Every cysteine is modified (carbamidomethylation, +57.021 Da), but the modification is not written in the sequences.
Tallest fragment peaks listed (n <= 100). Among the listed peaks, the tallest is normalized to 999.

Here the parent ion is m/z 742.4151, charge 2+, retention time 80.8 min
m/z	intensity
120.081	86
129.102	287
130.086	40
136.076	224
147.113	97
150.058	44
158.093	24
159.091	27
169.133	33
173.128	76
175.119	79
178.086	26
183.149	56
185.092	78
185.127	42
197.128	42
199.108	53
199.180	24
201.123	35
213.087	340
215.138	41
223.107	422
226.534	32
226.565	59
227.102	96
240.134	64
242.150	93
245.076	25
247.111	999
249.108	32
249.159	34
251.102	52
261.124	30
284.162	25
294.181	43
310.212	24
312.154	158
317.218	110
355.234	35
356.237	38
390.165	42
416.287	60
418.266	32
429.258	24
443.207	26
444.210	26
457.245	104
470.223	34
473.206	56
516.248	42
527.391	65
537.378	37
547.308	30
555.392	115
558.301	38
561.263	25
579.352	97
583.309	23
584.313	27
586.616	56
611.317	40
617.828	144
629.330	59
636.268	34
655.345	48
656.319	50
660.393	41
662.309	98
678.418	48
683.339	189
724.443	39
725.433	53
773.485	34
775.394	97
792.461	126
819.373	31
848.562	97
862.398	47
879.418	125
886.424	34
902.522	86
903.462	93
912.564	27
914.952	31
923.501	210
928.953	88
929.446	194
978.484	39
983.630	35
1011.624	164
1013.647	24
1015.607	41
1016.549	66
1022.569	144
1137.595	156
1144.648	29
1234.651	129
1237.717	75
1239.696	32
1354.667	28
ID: KLTIVPPVYPEPM, low, 60%
Labelled peaks: 150.058 (y_1), 247.111 (y_2), 473.206 (y_4), 636.268 (y_5), 929.446 (y_8), 555.392 (b_5), 848.562 (b_8), 1011.624 (b_9), 1237.717 (b_11), 537.378 (b_5-18), 527.391 (a_5), 983.630 (a_9), 294.181 (internal VPP), 310.212 (internal IVP), 390.165 (internal YPE), 457.245 (internal PPVY), 683.339 (internal PPVYPE), 136.076 (immonium Y)

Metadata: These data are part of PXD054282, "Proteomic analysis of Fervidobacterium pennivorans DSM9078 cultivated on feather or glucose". This sample is of Fervidobacterium pennivorans DSM 9078 origin. Experimental condition: strain: DSM 9078; genome: CP003260. The protease here was trypsin. The instrument in this experiment was Orbitrap Exploris 480.